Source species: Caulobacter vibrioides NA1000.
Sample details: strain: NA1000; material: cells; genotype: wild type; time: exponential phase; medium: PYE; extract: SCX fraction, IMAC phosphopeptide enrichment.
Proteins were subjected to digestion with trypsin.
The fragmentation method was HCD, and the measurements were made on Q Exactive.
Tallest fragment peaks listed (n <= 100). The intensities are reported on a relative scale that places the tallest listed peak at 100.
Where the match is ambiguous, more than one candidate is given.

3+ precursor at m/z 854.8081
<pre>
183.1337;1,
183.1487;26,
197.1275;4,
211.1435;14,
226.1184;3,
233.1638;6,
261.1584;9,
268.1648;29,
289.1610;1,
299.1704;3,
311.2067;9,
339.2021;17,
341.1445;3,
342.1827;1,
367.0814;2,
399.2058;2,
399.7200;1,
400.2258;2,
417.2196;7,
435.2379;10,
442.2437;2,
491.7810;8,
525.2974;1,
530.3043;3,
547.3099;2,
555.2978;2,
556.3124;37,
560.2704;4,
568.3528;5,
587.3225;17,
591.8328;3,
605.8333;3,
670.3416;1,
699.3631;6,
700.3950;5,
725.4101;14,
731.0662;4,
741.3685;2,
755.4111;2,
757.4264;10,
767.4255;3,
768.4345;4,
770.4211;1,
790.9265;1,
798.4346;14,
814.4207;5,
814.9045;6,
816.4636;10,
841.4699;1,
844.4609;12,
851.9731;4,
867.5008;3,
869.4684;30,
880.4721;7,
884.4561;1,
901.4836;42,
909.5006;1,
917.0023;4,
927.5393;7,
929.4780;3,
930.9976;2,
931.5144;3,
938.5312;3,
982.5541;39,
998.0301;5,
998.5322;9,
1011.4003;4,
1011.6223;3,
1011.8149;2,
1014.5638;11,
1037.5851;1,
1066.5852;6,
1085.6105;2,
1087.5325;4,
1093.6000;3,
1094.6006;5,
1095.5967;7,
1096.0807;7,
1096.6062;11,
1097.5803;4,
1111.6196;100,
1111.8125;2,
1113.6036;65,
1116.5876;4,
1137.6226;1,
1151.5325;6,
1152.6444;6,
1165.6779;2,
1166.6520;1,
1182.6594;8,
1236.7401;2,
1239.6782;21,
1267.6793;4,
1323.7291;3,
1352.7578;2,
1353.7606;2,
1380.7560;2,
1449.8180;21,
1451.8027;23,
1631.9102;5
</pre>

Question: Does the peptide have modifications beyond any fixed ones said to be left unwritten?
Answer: No modification to report.

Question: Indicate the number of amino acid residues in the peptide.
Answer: The peptide has 26 residues.

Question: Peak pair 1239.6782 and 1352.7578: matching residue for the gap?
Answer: The gap comes to 113.0796. The residue that fits is leucine or isoleucine (L/I), residue mass 113.0841.

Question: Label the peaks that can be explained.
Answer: {"289.1610": "y2 +NR", "417.2196": "y3 +Q", "530.3043": "y4 +I", "587.3225": "y5 +G", "757.4264": "y7 +GL", "844.4609": "y8 +S", "901.4836": "y9 +G", "1014.5638": "y10 +I", "1111.6196": "y11 +P", "556.3124": "y11²⁺", "1182.6594": "y12 +A", "591.8328": "y12²⁺", "1239.6782": "y13 +G", "1352.7578": "y14 +L", "1449.8180": "y15 +P", "725.4101": "y15²⁺", "790.9265": "y16²⁺ +M", "1096.6062": "y23²⁺", "699.3631": "b7", "798.4346": "b8 +V", "399.7200": "b8²⁺", "869.4684": "b9 +A", "435.2379": "b9²⁺", "982.5541": "b10 +I", "491.7810": "b10²⁺", "1113.6036": "b11 +M", "605.8333": "b12²⁺ +P", "1323.7291": "b13 +L", "1380.7560": "b14 +G", "1451.8027": "b15 +A", "1137.6226": "b24²⁺", "399.2058": "y3-H2O", "884.4561": "y9-NH3", "442.2437": "y9-H2O²⁺", "1093.6000": "y11-H2O", "1094.6006": "y11-NH3", "547.3099": "y11-H2O²⁺", "1095.5967": "b11-H2O", "841.4699": "a9", "183.1487": "int PL-CO", "211.1435": "int PL", "226.1184": "int GAP", "268.1648": "int PLG", "299.1704": "int GIQ", "339.2021": "int PLGA", "342.1827": "int IMP", "1353.7606": "y14+i"}

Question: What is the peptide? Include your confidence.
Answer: KLEEAGAVAIMPLGAPIGSGLGIQNR
Probability correct: 99%
Likely also present: SRFNLPVLPAGDFPVM(+15.99)SSDGLSSR, 3+, precursor 855.76. Ions: b8 927.5393, y11 1151.5325, b11 1152.6444, b12 1267.6793